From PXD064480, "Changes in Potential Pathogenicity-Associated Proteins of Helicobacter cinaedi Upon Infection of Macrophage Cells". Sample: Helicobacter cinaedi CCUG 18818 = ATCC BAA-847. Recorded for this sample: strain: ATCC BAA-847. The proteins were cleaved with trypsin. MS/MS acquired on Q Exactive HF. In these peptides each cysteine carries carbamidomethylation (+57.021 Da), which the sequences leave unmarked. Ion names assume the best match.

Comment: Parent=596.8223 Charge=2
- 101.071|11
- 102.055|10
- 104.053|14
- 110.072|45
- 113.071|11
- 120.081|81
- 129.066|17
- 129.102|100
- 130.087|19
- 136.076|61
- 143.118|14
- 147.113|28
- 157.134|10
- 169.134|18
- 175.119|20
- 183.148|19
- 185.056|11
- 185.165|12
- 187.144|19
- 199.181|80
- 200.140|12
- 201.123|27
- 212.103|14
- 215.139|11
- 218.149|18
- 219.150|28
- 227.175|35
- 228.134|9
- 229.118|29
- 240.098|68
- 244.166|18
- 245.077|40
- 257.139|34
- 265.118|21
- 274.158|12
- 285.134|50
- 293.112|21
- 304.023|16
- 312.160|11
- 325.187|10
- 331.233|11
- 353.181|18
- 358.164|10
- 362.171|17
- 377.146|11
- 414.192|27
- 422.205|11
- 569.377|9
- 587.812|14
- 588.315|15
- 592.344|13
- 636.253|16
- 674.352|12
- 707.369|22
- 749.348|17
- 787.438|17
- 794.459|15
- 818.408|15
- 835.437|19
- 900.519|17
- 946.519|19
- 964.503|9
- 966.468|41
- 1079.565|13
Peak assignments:
- 129.102: y1-H2O
- 120.081: Imm-F
- 199.181: a2
- 966.468: y8
- 227.175: b2
- 147.113: y1
- 201.123: y2-NH3
- 707.369: y6
- 835.437: y7
- 130.087: y1-NH3
- 218.149: y2
- 818.408: y7-NH3
- 588.315: precursor-NH3^2
- 104.053: Imm-M
- 587.812: precursor-H2O^2
- 1079.565: y9
- 592.344: y5
- 200.140: y2-H2O
- 377.146: internal DNF
- 331.233: y3
- 101.071: Imm-Q
Call: LLMQDNFIAK
Chance of being right: 99%
Mods: none
Calculated monoisotopic mass: 1191.6322 Da
Precursor error: -1.8 ppm
Explained intensity: 41%
Bond coverage: 8 of 9
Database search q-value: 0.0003
Source protein: Ferrous iron transport protein B (feoB, A0AAI8MN97)
Protein's organism: Helicobacter cinaedi
Order not shown by the fragments: N6-F7